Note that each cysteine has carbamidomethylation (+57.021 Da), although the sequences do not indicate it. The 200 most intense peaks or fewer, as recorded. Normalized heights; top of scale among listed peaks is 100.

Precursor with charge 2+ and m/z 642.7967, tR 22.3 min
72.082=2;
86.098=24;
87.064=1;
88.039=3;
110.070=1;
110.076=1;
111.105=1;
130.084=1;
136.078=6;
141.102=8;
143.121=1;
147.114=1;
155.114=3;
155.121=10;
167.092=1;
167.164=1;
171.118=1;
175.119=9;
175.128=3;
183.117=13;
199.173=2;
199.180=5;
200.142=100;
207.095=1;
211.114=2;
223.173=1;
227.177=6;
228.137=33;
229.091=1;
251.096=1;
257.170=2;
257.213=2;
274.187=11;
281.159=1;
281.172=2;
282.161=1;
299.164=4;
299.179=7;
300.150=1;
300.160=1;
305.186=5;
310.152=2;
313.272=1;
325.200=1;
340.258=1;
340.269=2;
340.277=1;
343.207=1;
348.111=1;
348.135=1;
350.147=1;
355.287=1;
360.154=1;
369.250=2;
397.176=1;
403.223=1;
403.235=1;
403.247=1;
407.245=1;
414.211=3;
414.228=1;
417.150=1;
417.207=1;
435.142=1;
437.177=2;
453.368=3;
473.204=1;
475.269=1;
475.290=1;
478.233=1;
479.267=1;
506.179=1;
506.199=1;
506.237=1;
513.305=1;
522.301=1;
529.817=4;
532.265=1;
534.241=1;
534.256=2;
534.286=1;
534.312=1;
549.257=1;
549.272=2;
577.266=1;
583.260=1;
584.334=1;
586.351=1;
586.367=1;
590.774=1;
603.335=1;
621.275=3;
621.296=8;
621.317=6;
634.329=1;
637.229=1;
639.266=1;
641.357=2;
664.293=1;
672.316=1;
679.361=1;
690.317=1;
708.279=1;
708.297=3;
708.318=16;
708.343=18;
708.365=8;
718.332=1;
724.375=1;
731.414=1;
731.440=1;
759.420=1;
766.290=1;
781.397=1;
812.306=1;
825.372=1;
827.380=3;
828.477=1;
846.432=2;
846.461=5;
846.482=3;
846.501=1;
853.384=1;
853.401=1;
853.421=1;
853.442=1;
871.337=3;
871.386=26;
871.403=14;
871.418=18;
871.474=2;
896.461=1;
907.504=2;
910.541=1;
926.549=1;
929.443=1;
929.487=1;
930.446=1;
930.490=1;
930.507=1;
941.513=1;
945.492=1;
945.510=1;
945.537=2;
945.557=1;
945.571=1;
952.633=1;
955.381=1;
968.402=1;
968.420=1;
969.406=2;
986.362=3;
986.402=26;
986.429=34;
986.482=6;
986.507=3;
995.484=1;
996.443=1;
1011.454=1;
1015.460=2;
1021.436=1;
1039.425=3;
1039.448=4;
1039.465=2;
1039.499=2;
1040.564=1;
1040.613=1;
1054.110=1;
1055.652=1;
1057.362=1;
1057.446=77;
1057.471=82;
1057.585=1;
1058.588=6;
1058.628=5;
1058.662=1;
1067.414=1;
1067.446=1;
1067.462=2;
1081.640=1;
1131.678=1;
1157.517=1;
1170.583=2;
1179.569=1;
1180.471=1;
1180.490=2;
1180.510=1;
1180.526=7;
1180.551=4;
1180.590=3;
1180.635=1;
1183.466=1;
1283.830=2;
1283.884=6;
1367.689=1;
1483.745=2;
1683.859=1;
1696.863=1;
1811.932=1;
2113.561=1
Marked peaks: 72.082 (Imm-V) | 86.098 (Imm-L/I) | 88.039 (Imm-D) | 136.078 (Imm-Y) | 175.119 (y1) | 200.142 (a2) | 228.137 (b2) | 274.187 (y2) | 281.159 (b3-18) | 299.179 (b3) | 397.176 (b4-17) | 403.235 (y3) | 549.272 (a5) | 577.266 (b5) | 621.296 (y5) | 664.293 (b6) | 690.317 (y6-18) | 708.343 (y6) | 853.401 (y7-18) | 871.403 (y7) | 968.420 (y8-18) | 969.406 (y8-17) | 986.429 (y8) | 1039.448 (y9-18) | 1057.471 (y9)
What it could be:
- NIADYSSMEVR: very high
Mods: none
Precursor mass error: -2.1 ppm
Share of listed intensity explained: 44%
Protein match: UvrABC system protein A (Q8GMI3)
Protein positions: 310-320
Organism: Streptomyces globisporus
Precursor neutral mass: 1283.579 Da
Order not shown by the fragments: N1-I2, S7-M8
Probably co-isolated: LILVDKQGITGK [z=2] - 147.114 (y1) | 227.177 (b2) | 305.186 (y3) | 475.290 (y5) | 731.440 (y7) | 945.537 (y9) | 1058.628 (y10)

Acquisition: The sample was prepared from Streptomyces globisporus. Mycelium sonicated in ammonium bicarbonate, TCA/acetone precipitation, DTT reduction, iodoacetamide alkylation, trypsin/LysC digestion; microflow C18 LC (90 min gradient) on a TripleTOF 5600, positive ESI, data-dependent acquisition. The sample: material: mycelium; setting: rhizosphere isolate of wild medicinal plants; medium: ISP-4 broth; time: 3 days growth; extract: intracellular proteins, tryptic digest. The peptides come from proteins digested with trypsin. Measured on TripleTOF 5600.